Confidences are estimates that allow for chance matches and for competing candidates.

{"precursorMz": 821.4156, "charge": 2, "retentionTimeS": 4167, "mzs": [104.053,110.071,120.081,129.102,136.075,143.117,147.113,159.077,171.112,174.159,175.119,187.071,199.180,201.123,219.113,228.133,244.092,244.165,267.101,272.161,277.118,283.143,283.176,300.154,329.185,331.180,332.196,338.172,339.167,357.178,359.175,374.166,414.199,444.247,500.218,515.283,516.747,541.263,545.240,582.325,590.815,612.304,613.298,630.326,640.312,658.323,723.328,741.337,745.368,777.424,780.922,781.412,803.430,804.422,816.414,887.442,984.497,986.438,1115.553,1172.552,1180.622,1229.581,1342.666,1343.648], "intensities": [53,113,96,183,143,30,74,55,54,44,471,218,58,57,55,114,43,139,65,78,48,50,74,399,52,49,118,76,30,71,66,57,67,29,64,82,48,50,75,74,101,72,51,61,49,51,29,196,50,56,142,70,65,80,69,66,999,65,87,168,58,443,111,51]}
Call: GEILGGMPAATEAAEPK
Confidence: secure
Other possibilities: none close
Chemical formula: C70H116N18O25S
Monoisotopic mass: 1640.8080 Da
Error: +5.3 ppm
Bonds covered: 13 of 16
Precursor neutral mass: 1640.817 Da
Order not fixed by the main ion series: G1-E2, T11-E12, A14-E15
Interpreted peaks:
* 104.05 = Imm-M
* 129.10 = y1-H2O
* 143.12 = LG-CO internal
* 147.11 = y1
* 159.08 = a2
* 171.11 = LG internal
* 187.07 = b2
* 228.13 = LGG internal
* 244.17 = y2
* 272.16 = a3
* 300.15 = b3
* 359.18 = LGGM internal
* 444.25 = y4
* 515.28 = y5
* 541.26 = PAATEA internal
* 630.33 = a7
* 640.31 = b7-H2O
* 658.32 = b7
* 745.37 = y7
* 816.41 = y8
* 887.44 = y9
* 984.50 = y10
* 1115.55 = y11
* 1172.55 = y12
* 1229.58 = y13
* 1342.67 = y14

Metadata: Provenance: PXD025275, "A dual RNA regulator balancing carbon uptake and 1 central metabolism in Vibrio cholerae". The sample material stems from Vibrio cholerae O1 biovar El Tor str. N16961. Recorded for this sample: material: cell lysate immunoprecipitate; genotype: wild type with empty vector control; treatment: anti-FLAG pull-down; medium: LB; time: mid-log phase. Enzymatic digestion was performed using trypsin. Precursors were fragmented using HCD; instrument: Q Exactive Plus.